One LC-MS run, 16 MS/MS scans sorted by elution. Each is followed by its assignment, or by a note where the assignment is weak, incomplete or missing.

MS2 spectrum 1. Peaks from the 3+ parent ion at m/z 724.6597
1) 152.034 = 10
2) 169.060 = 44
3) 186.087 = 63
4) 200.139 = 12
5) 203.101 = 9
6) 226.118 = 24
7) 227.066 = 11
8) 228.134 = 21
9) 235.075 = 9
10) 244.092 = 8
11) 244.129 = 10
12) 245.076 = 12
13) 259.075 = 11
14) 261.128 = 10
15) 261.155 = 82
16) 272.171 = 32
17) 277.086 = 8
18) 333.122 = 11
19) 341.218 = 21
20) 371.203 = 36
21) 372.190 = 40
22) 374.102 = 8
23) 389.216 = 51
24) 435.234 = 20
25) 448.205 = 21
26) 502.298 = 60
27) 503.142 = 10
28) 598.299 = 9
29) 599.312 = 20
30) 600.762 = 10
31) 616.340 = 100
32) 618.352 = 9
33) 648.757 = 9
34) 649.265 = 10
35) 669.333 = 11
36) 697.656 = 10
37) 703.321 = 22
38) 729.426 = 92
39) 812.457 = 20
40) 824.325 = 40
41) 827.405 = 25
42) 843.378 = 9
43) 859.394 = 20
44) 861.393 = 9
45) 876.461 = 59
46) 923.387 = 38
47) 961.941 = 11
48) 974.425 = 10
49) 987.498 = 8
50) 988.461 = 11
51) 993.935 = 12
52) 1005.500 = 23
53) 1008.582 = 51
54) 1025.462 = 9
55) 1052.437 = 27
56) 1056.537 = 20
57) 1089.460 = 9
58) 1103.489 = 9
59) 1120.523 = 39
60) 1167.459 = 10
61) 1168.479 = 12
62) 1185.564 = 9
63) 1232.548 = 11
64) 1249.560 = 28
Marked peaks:
261.155,y2
389.216,y3
502.298,y4
616.340,y5
729.426,y6
876.461,y7
1005.500,y8
1120.523,y9
1249.560,y10
993.935,y16^2
186.087,b2
824.325,b7
923.387,b8
1052.437,b9
1167.459,b10
648.757,b11^2
244.129,y2-NH3
371.203,y3-H2O
372.190,y3-NH3
599.312,y5-NH3
812.457,y7-CH4SO
987.498,y8-H2O
1056.537,y9-CH4SO
1103.489,y9-NH3
1185.564,y10-CH4SO
1232.548,y10-NH3
961.941,y16-CH4SO^2
169.060,b2-NH3
703.321,precursor-CH4SO^3
200.139,internal LN-CO
227.066,internal ED-H2O
228.134,internal LN
245.076,internal ED
259.075,internal EM(ox)-H2O
261.128,internal M(ox)L
277.086,internal EM(ox)
341.218,internal LNI
Candidates:
1. GQMSM(diox)KEVEDEM(ox)LNIQNK | 0.60
2. GQM(diox)SMKEVEDEM(ox)LNIQNK | 0.30
Too few site-determining ions to place the modification firmly.
Species: Nasonia vitripennis

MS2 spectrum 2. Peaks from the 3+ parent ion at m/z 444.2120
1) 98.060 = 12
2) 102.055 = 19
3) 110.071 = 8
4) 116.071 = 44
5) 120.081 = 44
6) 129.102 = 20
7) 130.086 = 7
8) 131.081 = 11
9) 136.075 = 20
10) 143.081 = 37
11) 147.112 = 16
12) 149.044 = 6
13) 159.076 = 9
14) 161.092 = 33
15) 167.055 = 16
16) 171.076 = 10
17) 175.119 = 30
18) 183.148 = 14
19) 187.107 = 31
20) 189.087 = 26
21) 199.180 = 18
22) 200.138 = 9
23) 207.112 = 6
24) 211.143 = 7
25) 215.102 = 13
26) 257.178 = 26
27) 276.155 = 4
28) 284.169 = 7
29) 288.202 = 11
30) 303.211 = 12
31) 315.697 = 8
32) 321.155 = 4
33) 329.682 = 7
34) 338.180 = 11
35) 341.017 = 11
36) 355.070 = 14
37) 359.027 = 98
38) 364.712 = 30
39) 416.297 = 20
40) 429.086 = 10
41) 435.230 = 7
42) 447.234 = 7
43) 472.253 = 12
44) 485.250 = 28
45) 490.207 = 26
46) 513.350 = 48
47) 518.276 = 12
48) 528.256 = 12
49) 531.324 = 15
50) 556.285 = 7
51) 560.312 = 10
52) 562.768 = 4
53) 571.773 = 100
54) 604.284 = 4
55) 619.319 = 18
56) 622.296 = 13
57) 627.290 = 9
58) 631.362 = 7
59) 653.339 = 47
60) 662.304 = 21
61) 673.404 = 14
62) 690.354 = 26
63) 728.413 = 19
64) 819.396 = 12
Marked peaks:
175.119,y1
338.180,y2
485.250,y3
556.285,y4
653.339,y5
528.256,y8^2
571.773,y9^2
622.296,y10^2
189.087,b2
321.155,y2-NH3
562.768,y9-H2O^2
171.076,b2-H2O
161.092,a2
490.207,internal SMRD
120.081,imm(F)
136.075,imm(Y)
Candidates:
1. STSMRDPAFYR | 0.99
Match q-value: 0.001 | Stretches of unproven order: M4-D6

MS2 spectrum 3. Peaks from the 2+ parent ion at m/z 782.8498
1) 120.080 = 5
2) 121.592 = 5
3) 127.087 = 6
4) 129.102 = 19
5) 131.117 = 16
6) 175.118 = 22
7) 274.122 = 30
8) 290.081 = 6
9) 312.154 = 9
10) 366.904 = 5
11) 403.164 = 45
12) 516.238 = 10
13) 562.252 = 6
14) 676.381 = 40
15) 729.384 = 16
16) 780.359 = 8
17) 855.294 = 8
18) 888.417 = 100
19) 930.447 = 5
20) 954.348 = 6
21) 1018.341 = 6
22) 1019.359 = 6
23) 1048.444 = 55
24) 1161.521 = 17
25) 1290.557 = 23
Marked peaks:
175.118,y1
562.252,y5
888.417,y8
1048.444,y9
1161.521,y10
1290.557,y11
274.122,b2
403.164,b3
290.081,internal C(cam)E
Candidates:
1. LC(cam)ELC(cam)PTQSNGER with an M+1 precursor | 0.99
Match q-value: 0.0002 | Species: Nasonia vitripennis | Stretches of unproven order: L1-C2, P6-Q8, S9-E12

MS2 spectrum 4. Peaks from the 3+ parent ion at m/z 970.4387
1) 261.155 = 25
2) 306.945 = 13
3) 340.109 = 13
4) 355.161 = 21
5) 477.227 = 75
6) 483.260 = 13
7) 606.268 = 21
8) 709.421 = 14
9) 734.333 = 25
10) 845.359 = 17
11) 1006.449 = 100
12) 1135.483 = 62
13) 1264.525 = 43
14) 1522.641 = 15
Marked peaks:
261.155,y2
477.227,y4
606.268,y5
734.333,y6
1006.449,y9
1135.483,y10
1264.525,y11
709.421,b7
845.359,y7-NH3
355.161,internal PGEA
Candidates:
1. LLKPGEAPTNYSDEEEEGSQQESENK with an M+1 precursor | 0.85
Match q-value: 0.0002 | Species: Nasonia vitripennis | Stretches of unproven order: L1-A7, P8-E15, G18-Q20, S23-E24, N25-K26

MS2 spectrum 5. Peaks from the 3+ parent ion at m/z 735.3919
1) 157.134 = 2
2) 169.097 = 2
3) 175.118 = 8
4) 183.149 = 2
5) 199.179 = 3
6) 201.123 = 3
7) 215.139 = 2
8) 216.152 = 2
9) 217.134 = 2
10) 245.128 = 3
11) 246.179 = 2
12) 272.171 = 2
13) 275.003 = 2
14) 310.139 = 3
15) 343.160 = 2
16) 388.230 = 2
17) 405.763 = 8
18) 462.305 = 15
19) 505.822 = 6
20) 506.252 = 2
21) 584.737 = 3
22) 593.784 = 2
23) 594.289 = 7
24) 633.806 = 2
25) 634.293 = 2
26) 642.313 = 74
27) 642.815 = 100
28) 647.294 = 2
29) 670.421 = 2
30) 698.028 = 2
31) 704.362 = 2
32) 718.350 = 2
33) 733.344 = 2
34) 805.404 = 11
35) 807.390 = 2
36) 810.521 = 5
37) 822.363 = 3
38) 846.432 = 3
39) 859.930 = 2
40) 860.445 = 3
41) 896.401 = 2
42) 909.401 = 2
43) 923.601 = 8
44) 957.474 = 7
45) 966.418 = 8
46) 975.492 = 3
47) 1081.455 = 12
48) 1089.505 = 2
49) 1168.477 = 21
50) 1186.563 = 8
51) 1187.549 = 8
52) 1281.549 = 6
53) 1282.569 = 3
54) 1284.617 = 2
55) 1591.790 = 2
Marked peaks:
246.179,y2
822.363,y7
909.401,y8
966.418,y9
1081.455,y10
1168.477,y11
584.737,y11^2
1281.549,y12
859.930,y16^2
810.521,b7
405.763,b7^2
923.601,b8
462.305,b8^2
183.149,a2
Candidates:
1. IPFKKPVILSN(deam)GSTC(cam)DEAVK | 0.90
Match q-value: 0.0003 | Species: Nasonia vitripennis | Stretches of unproven order: I1-K4, K5-V7, T14-A18, V19-K20

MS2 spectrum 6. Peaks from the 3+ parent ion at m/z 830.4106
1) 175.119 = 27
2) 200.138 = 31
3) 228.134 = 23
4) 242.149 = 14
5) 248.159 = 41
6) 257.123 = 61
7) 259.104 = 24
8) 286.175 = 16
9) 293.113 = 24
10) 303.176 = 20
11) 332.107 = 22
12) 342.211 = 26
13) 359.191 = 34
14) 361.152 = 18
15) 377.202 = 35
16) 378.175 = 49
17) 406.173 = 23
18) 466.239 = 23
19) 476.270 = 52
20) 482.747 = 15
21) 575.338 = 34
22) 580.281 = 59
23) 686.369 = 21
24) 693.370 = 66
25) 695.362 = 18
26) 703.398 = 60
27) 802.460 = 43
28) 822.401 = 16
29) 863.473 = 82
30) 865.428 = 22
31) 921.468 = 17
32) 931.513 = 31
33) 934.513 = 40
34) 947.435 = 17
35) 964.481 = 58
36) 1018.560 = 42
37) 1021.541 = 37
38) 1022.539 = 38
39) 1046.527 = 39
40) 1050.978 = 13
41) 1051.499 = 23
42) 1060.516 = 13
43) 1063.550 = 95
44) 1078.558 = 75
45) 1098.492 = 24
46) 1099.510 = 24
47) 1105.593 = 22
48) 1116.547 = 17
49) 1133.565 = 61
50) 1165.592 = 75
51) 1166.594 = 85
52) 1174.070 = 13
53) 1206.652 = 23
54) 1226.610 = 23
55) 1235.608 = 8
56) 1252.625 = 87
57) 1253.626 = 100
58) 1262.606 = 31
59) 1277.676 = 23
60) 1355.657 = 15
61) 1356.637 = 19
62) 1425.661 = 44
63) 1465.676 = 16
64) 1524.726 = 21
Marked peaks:
248.159,y2
377.202,y3
476.270,y4
575.338,y5
703.398,y6
802.460,y7
931.513,y8
1046.527,y9
1133.565,y10
1262.606,y11
1425.661,y12
1524.726,y13
1116.547,y19^2
257.123,b3
964.481,b9
482.747,b9^2
1063.550,b10
1226.610,b11
1355.657,b12
359.191,y3-H2O
686.369,y6-NH3
1051.499,y18-NH3^2
332.107,internal ESD
Candidates:
1. AANIQTEHVVYESDEVQVVETK with an M+1 precursor | 0.99
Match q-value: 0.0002 | Species: Nasonia vitripennis | Stretches of unproven order: A1-N3, I4-V9, T21-K22

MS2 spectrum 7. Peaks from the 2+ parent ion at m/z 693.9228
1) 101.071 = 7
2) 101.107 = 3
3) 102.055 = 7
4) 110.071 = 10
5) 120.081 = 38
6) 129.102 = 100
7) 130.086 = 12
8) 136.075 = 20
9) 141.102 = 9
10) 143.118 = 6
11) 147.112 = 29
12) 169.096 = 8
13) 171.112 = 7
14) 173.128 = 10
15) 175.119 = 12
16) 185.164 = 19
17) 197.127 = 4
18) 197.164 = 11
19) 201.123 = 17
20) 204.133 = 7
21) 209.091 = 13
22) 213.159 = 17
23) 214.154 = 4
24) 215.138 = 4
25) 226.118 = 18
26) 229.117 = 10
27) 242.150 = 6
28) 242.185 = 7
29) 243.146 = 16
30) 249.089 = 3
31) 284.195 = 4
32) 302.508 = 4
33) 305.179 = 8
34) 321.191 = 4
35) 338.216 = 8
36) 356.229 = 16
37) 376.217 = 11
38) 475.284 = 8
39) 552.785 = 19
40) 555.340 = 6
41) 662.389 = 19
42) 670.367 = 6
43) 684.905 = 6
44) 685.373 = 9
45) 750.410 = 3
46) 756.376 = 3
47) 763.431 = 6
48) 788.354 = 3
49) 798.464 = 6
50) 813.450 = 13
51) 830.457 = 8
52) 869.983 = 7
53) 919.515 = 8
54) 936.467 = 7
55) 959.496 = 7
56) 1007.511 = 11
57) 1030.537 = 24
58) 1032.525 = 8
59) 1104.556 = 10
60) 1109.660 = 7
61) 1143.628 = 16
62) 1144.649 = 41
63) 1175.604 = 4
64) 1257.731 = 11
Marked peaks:
147.112,y1
305.179,y3
376.217,y4
475.284,y5
1144.649,y12
1257.731,y13
242.185,b2
356.229,b4
685.373,b7
798.464,b8
129.102,y1-H2O
130.086,y1-NH3
338.216,b4-H2O
101.107,a1
684.905,precursor-NH3^2
284.195,internal LVA
Candidates:
1. KLGGDITILVAGTK with an M+1 precursor | 0.99
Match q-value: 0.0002 | Species: Nasonia vitripennis | Stretches of unproven order: D5-T7, G12-T13

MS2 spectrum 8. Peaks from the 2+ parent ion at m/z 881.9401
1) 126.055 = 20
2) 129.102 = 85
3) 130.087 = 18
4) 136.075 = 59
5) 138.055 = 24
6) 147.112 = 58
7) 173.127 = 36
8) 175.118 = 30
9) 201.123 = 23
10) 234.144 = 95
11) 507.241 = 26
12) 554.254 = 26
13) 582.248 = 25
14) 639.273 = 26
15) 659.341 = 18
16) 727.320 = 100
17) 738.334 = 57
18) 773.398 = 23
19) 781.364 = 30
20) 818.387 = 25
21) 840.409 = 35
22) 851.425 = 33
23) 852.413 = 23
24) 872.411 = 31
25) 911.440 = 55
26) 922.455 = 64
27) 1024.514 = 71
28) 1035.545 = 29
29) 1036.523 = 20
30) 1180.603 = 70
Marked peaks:
147.112,y1
234.144,y2
507.241,y5
727.320,y7
840.409,y8
911.440,y9
1024.514,y10
1180.603,y12
659.341,y13^2
773.398,y15^2
582.248,b5
639.273,b6
738.334,b7
851.425,b8
922.455,b9
1035.545,b10
129.102,y1-H2O
130.087,y1-NH3
554.254,a5
136.075,imm(Y)
Candidates:
1. TDLDHGVLAIGYGTDSK with an M+1 precursor | 0.99
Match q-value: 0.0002 | Species: Nasonia vitripennis | Stretches of unproven order: T1-D2, L3-D4, G11-Y12, G13-D15

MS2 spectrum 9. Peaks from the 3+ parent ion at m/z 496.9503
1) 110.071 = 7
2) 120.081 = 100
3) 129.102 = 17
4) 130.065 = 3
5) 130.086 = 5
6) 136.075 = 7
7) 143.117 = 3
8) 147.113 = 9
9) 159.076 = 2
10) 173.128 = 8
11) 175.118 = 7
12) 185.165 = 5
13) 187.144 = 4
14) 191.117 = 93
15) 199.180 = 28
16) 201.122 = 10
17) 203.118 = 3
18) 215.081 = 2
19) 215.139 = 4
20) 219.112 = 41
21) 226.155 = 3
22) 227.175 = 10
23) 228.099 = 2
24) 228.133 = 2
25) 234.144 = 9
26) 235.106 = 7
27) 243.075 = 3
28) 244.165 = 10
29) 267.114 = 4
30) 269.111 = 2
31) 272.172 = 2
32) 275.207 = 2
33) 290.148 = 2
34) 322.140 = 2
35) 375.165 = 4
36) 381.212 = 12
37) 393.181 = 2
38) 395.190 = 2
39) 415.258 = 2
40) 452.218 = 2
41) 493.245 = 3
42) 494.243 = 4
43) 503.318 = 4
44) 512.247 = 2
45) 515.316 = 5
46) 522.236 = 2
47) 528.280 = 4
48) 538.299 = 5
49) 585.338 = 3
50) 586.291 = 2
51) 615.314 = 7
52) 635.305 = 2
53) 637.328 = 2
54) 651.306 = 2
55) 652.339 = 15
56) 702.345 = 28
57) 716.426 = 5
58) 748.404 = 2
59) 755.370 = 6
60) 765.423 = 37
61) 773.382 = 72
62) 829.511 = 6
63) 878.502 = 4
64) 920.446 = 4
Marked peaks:
147.113,y1
275.207,y2
503.318,y4
716.426,y6
829.511,y7
415.258,y7^2
515.316,y9^2
129.102,y1-H2O
130.086,y1-NH3
Candidates:
1. EDTLTVLNVVEKK with an M+1 precursor | 0.75

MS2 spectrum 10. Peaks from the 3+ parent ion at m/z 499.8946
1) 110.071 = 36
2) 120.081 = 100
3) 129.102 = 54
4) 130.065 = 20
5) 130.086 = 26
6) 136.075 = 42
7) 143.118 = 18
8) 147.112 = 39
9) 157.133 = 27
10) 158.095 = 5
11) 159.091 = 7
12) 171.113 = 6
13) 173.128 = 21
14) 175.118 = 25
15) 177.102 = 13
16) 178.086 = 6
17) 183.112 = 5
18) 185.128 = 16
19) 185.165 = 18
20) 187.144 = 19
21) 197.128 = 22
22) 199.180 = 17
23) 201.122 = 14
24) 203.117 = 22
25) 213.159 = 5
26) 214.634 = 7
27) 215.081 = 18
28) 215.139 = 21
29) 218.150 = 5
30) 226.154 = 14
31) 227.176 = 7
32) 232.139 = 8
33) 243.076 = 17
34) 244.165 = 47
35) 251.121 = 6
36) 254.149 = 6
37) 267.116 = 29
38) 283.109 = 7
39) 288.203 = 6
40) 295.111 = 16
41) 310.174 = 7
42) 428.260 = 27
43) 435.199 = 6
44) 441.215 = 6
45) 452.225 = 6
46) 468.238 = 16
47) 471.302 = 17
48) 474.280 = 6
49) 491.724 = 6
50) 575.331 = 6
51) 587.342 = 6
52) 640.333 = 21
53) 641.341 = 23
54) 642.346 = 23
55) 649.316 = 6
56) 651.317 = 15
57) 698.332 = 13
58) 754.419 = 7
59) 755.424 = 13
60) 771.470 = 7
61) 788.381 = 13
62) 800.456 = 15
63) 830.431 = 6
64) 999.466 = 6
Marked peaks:
147.112,y1
244.165,y2
651.317,y5
788.381,y6
999.466,y8
295.111,b2
129.102,y1-H2O
130.086,y1-NH3
226.154,y2-H2O
491.724,y8-NH3^2
435.199,b4-CH4SO
267.116,a2
110.071,imm(H)
120.081,imm(F)
Candidates:
1. M(ox)FGFPNHMM(diox)LPK | 0.50
2. M(ox)FGFPNHM(diox)MLPK | 0.35
Too few site-determining ions to place the modification firmly.

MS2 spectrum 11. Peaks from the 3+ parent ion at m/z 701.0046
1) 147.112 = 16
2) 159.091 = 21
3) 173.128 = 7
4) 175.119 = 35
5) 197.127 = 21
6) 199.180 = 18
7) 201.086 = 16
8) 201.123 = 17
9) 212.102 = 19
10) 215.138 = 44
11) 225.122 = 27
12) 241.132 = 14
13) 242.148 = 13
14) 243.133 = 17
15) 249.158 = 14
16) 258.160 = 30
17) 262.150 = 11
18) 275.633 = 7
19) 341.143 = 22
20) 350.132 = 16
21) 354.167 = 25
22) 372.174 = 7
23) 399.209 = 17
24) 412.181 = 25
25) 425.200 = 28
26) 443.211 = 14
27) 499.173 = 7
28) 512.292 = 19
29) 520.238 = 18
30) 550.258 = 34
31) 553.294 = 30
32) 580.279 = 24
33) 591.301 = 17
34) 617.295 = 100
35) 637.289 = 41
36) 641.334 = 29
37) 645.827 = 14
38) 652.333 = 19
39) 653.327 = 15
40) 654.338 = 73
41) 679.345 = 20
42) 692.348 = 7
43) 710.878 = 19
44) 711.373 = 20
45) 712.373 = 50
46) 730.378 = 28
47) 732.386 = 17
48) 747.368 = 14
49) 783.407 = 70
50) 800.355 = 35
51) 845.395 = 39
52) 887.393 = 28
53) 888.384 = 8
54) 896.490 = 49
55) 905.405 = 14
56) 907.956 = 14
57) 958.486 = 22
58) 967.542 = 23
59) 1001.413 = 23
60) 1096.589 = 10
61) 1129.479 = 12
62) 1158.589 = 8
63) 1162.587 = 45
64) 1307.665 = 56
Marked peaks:
175.119,y1
262.150,y2
399.209,y3
512.292,y4
641.334,y5
712.373,y6
783.407,y7
896.490,y8
1307.665,y12
654.338,y12^2
710.878,y13^2
645.827,y12-NH3^2
499.173,b6-H2O
341.143,internal PNE
350.132,internal GEY
412.181,internal PNEA
711.373,y13^2 iso1
Candidates:
1. GDTGGEYLPNEALAAEIHSR with an M+1 precursor | 0.99
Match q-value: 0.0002 | Species: Nasonia vitripennis | Stretches of unproven order: G1-Y7, P9-A12

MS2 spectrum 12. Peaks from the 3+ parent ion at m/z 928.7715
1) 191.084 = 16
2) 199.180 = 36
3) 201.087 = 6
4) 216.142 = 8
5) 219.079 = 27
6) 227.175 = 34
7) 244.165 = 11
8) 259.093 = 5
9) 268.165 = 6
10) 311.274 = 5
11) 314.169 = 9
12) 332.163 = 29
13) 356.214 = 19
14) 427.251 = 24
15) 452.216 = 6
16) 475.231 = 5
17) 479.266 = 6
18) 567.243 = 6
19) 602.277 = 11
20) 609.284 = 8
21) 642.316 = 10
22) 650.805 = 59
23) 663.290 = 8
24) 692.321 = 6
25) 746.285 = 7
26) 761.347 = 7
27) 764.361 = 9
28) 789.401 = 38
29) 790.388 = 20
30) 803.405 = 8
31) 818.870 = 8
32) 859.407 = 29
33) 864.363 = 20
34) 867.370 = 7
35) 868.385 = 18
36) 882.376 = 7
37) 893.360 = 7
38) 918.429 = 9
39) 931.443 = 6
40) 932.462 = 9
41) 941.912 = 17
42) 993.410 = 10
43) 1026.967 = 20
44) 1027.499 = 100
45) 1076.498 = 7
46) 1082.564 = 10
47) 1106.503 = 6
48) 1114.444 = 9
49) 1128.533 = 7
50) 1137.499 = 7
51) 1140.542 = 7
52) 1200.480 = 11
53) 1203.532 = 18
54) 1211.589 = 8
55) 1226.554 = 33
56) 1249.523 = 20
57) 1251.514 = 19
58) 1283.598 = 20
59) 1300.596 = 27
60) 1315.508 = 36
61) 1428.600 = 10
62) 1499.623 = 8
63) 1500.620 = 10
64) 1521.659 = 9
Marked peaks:
918.429,y8
1249.523,y11
1521.659,y14
761.347,y14^2
818.870,y15^2
868.385,y16^2
941.912,y17^2
1026.967,y19^2
1076.498,y20^2
1140.542,y21^2
1226.554,y23^2
219.079,b2
332.163,b3
268.165,b3-CH4SO
191.084,a2
Candidates:
1. M(ox)ALGDQVAVFVDSGKTDDSTTFSGYR with an M+1 precursor | 0.90
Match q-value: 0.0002 | Species: Nasonia vitripennis | Stretches of unproven order: M1-A2, G4-D5, A8-V9, S13-K15, T16-D18, S19-R26

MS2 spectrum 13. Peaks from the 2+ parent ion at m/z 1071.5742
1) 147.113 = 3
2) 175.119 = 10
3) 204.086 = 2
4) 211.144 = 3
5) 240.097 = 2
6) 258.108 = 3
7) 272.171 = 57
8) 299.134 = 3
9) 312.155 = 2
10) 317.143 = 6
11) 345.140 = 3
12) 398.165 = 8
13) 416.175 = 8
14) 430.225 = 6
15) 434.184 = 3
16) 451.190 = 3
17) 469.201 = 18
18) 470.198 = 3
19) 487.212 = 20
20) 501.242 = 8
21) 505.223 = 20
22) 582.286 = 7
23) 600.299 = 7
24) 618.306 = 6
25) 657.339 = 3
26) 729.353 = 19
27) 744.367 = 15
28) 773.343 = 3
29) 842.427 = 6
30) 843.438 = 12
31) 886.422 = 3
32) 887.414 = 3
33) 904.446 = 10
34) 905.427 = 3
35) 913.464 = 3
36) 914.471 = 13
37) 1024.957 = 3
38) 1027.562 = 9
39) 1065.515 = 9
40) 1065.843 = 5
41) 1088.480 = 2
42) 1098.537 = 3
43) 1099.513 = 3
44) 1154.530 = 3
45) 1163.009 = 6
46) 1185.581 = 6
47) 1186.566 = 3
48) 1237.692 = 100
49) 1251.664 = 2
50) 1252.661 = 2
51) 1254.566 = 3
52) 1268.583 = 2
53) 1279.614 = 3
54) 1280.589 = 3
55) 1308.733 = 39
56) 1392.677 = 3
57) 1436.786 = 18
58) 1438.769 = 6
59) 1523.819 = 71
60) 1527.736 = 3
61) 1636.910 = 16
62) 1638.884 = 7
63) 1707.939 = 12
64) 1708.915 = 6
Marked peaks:
175.119,y1
501.242,y3
657.339,y5
744.367,y6
843.438,y7
914.471,y8
1027.562,y9
1237.692,y11
1308.733,y12
1436.786,y13
1523.819,y14
1636.910,y15
1707.939,y16
434.184,b5
505.223,b6
618.306,b7
904.446,b10
258.108,b3-H2O
345.140,b4-H2O
416.175,b5-H2O
487.212,b6-H2O
600.299,b7-H2O
886.422,b10-H2O
887.414,b10-NH3
211.144,internal PI
317.143,internal SSAA
Candidates:
1. STSSAAISQAPILAVSGVYYR with an M+1 precursor | 0.99
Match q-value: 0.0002 | Species: Nasonia vitripennis | Stretches of unproven order: S1-A5, P11-I12, G17-V18

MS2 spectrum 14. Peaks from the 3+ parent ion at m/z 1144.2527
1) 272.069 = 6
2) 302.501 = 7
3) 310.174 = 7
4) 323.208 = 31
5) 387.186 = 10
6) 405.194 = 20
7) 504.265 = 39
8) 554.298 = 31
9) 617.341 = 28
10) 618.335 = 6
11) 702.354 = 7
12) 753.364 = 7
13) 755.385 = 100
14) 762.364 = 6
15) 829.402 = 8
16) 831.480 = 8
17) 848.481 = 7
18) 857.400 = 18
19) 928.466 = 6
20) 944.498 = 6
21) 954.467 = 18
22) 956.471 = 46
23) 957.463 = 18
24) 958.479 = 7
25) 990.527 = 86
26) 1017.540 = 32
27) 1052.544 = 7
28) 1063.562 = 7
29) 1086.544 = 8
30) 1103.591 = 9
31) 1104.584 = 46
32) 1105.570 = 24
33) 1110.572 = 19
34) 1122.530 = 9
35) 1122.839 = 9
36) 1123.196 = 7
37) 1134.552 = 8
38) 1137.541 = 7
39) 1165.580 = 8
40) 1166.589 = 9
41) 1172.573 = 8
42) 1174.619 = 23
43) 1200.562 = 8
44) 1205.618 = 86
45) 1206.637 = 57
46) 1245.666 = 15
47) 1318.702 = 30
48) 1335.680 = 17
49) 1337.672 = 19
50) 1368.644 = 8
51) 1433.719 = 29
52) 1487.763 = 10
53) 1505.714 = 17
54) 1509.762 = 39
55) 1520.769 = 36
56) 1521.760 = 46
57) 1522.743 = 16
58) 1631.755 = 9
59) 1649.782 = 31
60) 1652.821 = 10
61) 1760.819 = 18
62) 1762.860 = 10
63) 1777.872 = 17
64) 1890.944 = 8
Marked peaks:
405.194,y3
504.265,y4
617.341,y5
831.480,y7
1017.540,y9
1104.584,y10
1205.618,y11
1318.702,y12
1433.719,y13
1520.769,y14
1649.782,y15
1777.872,y16
1890.944,y17
1337.672,b13
387.186,y3-H2O
1086.544,y10-H2O
1760.819,y16-NH3
1206.637,b12-NH3
1521.760,b15-H2O
1522.743,b15-NH3
323.208,internal PPK
Candidates:
1. GFPPKPLDLSNGNTTLQESDITSGETLIVEEK with an M+1 precursor | 0.90
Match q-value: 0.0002 | Species: Nasonia vitripennis | Stretches of unproven order: G1-N13, G24-E25, T26-L27, E30-K32

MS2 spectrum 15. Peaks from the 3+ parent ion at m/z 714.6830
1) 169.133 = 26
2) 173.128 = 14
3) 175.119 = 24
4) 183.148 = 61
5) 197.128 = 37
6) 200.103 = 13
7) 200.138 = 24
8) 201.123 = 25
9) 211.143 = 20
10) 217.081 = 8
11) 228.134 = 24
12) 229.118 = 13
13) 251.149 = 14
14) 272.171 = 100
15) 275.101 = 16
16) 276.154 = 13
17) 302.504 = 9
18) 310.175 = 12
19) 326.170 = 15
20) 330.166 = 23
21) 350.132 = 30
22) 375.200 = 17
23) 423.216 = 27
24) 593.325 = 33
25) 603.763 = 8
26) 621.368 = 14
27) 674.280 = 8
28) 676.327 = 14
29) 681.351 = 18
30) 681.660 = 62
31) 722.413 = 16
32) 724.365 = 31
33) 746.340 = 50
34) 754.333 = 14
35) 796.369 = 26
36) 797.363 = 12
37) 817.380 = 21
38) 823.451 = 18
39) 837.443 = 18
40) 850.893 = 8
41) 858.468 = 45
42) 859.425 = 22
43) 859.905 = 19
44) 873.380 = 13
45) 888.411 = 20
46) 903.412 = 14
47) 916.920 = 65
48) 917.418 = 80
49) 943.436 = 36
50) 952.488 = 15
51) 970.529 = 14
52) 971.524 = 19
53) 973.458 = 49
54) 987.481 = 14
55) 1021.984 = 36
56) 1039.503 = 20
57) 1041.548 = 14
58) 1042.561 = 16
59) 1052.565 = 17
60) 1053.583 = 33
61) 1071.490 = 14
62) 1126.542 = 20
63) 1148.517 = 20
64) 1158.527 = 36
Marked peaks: none made
Candidates: not identified

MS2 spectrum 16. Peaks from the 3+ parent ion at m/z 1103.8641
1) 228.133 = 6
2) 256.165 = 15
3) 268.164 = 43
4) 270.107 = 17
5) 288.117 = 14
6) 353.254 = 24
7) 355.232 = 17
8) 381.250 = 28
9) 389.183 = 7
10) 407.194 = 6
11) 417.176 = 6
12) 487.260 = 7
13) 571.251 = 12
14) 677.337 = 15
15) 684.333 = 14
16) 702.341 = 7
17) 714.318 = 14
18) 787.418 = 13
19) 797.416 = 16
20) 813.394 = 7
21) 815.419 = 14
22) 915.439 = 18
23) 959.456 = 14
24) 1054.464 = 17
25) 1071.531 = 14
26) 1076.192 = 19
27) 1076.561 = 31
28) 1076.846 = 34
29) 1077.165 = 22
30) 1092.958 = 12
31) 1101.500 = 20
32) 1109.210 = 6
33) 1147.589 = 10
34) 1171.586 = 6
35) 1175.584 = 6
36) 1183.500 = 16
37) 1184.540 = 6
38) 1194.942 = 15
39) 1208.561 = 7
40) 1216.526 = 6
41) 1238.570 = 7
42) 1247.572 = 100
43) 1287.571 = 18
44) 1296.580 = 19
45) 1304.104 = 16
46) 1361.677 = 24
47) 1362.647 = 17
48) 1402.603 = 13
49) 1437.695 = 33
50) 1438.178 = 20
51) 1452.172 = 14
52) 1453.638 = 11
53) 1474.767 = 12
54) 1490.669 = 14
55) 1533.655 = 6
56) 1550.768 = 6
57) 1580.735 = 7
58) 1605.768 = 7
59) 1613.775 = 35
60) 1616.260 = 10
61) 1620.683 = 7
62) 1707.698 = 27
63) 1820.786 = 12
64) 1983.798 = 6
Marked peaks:
677.337,y5
915.439,y7
1101.500,y9
1216.526,y10
1287.571,y11
1402.603,y12
1533.655,y13
1620.683,y14
1707.698,y15
1820.786,y16
1092.958,y19^2
1247.572,y22^2
1304.104,y23^2
1437.695,y26^2
288.117,b3
702.341,b7
815.419,b8
1238.570,y22-H2O^2
270.107,b3-H2O
417.176,b4-H2O
571.251,b6-H2O
684.333,b7-H2O
797.416,b8-H2O
268.164,internal PGL
381.250,internal PGLI
Candidates:
1. EGTFPGLIPLVNSYLSSMDADADTHC(cam)TIQR with an M+1 precursor | 0.99
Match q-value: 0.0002 | Species: Nasonia vitripennis | Stretches of unproven order: E1-T3, P5-L7, P9-V11, N12-Y14, A22-D23, T24-H25, C26-R30

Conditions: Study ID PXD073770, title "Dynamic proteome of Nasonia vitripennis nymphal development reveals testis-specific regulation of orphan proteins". Sample source (organism): Nasonia vitripennis. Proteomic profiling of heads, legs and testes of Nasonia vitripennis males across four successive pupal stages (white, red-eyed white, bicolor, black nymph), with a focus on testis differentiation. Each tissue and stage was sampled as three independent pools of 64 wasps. The digesting enzyme was trypsin. Mass spectrometer used: Q Exactive HF.